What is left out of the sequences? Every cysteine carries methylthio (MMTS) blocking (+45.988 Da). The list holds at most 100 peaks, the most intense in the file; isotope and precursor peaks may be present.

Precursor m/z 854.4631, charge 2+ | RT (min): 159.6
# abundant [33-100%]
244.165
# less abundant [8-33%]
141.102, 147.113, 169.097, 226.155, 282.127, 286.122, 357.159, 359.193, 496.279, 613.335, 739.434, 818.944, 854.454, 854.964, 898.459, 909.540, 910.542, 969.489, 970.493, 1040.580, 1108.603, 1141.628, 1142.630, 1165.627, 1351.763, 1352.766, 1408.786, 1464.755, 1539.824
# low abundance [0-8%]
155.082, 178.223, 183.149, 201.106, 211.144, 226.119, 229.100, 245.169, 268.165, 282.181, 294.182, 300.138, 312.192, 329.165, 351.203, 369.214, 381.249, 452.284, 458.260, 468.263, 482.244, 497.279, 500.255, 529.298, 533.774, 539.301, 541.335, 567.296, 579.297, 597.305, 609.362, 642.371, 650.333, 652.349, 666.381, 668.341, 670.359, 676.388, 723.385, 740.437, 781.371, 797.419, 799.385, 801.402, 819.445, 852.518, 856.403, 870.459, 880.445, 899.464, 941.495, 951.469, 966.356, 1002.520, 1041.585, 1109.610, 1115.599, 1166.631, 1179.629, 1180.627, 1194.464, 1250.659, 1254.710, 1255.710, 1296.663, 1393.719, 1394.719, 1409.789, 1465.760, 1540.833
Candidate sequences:
1. APMGPLTMGLPLAVDPK, probability 99%
Chemical formula: C77H130N18O21S2
Calculated monoisotopic mass: 1706.9099 Da
Explained intensity: 79%
Backbone bonds with an ion: 15 of 16
Organism: Mus musculus
Neutral mass: 1706.912 Da
Stretches of unproven order: P11-L12
Ion assignments:
147.113	y1 +K
244.165	y2 +P
359.193	y3 +D
458.260	y4 +V
529.298	y5 +A
739.434	y7 +PL
852.518	y8 +L
909.540	y9 +G
1040.580	y10 +M
1141.628	y11 +T
1254.710	y12 +L
1351.763	y13 +P
676.388	y13²⁺
1408.786	y14 +G
1539.824	y15 +M
818.944	y16²⁺ +P
169.097	b2 +AP
300.138	b3 +M
357.159	b4 +G
567.296	b6 +PL
668.341	b7 +T
799.385	b8 +M
856.403	b9 +G
969.489	b10 +L
1179.629	b12 +PL
1250.659	b13 +A
1464.755	b15 +VD
226.155	y2-H2O
282.127	b3-H2O
650.333	b7-H2O
781.371	b8-H2O
951.469	b10-H2O
141.102	a2
329.165	a4
539.301	a6
941.495	a10
155.082	internal GP
183.149	internal PL-CO
201.106	internal PM-CO
211.144	internal PL
229.100	internal PM
268.165	internal GPL
282.181	internal PLA
286.122	internal PMG
294.182	internal PLT-H2O
312.192	internal PLT
369.214	internal GPLT
381.249	internal GLPL
496.279	internal PLAVD
500.255	internal PLTMG
597.305	internal PMGPLT
613.335	internal PLTMGL
245.169	y2 isotope
497.279	internal PLAVD isotope
740.437	y7 isotope
819.445	y16²⁺ isotope
910.542	y9 isotope
970.493	b10 isotope
1041.585	y10 isotope
1142.630	y11 isotope
1180.627	b12 isotope
1255.710	y12 isotope
1352.766	y13 isotope
1409.789	y14 isotope
1465.760	b15 isotope
1540.833	y15 isotope

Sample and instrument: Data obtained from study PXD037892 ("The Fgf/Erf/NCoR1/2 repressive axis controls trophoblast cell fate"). The analysed material came from Mus musculus. The sample: strain: TSGFP trophoblast stem cell line; material: trophoblast stem cells; genotype: Tbl1x-3xFlag overexpression; treatment: PD0325901; dose: 3 µM; extract: anti-FLAG co-immunoprecipitation of nuclear extract, on-bead digest; method: Orbitrap Fusion Lumos. The protein sample was treated with trypsin for digestion. Peptide fragmentation: HCD.